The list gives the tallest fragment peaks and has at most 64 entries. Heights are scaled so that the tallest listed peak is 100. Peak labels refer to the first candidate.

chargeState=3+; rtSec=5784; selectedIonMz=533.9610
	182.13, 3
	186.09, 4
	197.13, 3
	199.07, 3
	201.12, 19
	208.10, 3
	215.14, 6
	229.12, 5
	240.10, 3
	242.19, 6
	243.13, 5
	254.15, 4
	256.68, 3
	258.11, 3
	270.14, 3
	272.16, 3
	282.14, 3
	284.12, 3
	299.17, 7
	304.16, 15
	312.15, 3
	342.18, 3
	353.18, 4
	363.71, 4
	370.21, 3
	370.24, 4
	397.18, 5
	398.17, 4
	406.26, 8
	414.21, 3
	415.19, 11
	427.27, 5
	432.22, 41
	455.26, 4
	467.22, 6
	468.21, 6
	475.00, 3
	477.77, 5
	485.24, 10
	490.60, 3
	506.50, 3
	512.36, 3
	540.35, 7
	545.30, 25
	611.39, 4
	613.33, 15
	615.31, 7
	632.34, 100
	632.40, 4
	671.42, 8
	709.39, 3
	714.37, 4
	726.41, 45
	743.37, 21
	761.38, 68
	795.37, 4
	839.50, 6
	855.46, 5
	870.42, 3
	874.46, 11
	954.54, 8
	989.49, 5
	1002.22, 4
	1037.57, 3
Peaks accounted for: int. QG 186.09, int. SL 201.12, y3-NH3^2 208.10, int. IE-CO 215.14, int. DI 229.12, int. QE-H2O 240.10, b2 242.19, int. IE 243.13, int. QE 258.11, int. QGI 299.17, y2 304.16, b7^2 363.71, int. QGIA 370.21, b3 370.24, y3-H2O 414.21, y3-NH3 415.19, b4 427.27, y3 432.22, a5 512.36, b5 540.35, y4 545.30, b6 611.39, y5-NH3 615.31, y5 632.34, b7-NH3 709.39, b7 726.41, y6-H2O 743.37, y6 761.38, b8 839.50, y7 874.46, y8 989.49, b10-H2O 1037.57
Interpretation: IKQGIADIESLQER (prob. 0.99)
Mods: none
Chemical formula: C68H118N20O24
Mass error: -1.0 ppm
Precursor neutral mass: 1598.861 Da
Order not fixed by the main ion series: I1-K2, E13-R14

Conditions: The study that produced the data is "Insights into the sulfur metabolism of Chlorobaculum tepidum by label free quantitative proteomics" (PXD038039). Material from Chlorobaculum tepidum TLS was analysed. The sample: material: whole cell lysate; time: 40 hours post incubation. Enzyme: trypsin. Fragmentation = HCD.